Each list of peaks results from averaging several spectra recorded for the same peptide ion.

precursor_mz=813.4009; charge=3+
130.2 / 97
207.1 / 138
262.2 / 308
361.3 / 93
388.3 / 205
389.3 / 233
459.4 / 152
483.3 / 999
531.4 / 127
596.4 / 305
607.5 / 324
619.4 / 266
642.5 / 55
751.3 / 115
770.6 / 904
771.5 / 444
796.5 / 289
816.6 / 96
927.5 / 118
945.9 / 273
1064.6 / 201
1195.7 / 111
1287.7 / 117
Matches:
1. GLFNVQNHQLSHVTEDVQNMK: 60%
2. other: 40%
Annotation: {"619.4": "y5", "1287.7": "y11", "531.4": "b5", "459.4": "b12+++", "607.5": "b16+++", "130.2": "y1-NH3", "642.5": "b6-NH3", "945.9": "y16-H2O++ or y16-NH3++"}

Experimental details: The sample was obtained from Zea mays. For these spectra the fragmentation method was HCD. The fragment scans are low resolution (about ±0.5 m/z).